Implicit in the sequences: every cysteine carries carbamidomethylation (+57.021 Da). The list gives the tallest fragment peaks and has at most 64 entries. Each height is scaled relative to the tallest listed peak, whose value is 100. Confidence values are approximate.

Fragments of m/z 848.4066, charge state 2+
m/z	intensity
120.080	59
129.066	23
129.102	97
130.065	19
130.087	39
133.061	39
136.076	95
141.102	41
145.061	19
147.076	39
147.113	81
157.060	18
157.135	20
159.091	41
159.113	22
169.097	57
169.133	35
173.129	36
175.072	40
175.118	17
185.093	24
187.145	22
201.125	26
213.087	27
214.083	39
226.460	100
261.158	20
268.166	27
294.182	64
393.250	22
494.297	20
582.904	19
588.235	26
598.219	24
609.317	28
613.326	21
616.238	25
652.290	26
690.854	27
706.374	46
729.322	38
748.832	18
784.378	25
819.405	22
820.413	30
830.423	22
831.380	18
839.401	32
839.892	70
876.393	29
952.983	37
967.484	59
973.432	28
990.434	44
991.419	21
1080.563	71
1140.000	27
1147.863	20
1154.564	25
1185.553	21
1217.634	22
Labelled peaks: 147.113 (y1 +K); 294.182 (y2 +F); 393.250 (y3 +V); 494.297 (y4 +T); 609.317 (y5 +D); 706.374 (y6 +P); 820.413 (y7 +N); 967.484 (y8 +F); 1080.563 (y9 +L); 1217.634 (y10 +H); 690.854 (y11 2+ +Y); 616.238 (b5); 729.322 (b6 +L); 876.393 (b7 +F); 990.434 (b8 +N); 652.290 (b11 2+ +PDT); 129.102 (y1-H2O); 130.087 (y1-NH3); 598.219 (b5-H2O); 839.401 (p-H2O 2+); 839.892 (p-NH3 2+); 173.129 (int TV-CO); 185.093 (int PD-CO); 201.125 (int TV); 213.087 (int PD); 261.158 (int LF); 120.080 (imm(F)); 136.076 (imm(Y))
Possible sequences:
1. EGEYHLFNPDTVFK [0.99]
Modified residues: none | Elemental formula: C79H110N18O24 | Calculated mass: 1694.7940 Da | Error: +2.7 ppm | Bonds covered: 11 of 13 | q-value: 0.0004 | Order not shown by the fragments: E1-E3

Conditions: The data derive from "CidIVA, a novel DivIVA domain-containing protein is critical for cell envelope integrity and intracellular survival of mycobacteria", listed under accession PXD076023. Conditions of this sample: organism: Mycobacterium smegmatis; material: cell lysate immunoprecipitate; treatment: anti-FLAG pull-down; time: 12 h growth. Digestion enzyme: trypsin. The fragmentation method was HCD, and the measurements were made on orbitrap.